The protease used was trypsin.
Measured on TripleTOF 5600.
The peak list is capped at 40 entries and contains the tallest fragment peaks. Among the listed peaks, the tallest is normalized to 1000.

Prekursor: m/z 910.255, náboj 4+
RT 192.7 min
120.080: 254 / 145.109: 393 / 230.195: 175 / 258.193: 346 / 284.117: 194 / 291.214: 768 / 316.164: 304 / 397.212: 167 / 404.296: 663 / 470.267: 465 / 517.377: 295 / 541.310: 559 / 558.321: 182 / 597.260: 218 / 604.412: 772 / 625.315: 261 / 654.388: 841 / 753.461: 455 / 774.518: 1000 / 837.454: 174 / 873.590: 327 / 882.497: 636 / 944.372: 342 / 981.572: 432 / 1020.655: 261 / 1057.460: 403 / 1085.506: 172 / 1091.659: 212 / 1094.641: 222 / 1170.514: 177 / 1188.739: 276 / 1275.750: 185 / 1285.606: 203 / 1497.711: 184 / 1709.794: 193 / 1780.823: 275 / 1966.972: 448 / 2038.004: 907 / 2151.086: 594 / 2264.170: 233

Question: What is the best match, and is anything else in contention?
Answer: (itraq4)-LPDALVEVLGEDGTHFEALIVSPAFVGLSLIK(itraq4)
Match confidence: 99%

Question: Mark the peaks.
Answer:
120.080 immonium F
145.109 tag ion
230.195 a1
258.193 b1
291.214 y1
316.164 int. PAF
404.296 y2
470.267 b3
517.377 y3
541.310 b4
604.412 y4
625.315 int. PDALVE
654.388 b5
753.461 b6
774.518 y6
873.590 y7
882.497 b7
981.572 b8
1020.655 y8
1094.641 b9
1188.739 y10
1275.750 y11
1966.972 b17
2038.004 b18
2151.086 b19
2264.170 b20

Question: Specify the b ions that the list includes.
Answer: b1, b3, b4, b5, b6, b7, b8, b9, b17, b18, b19 and b20.

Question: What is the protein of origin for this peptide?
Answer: BolA family transcriptional regulator (DN052_11440, A0A2W1K3H9), residues 40 to 71.

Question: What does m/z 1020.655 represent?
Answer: You are looking at y8 at m/z 1020.655, which corresponds to the last 8 residues (FVGLSLIK), charge 1+.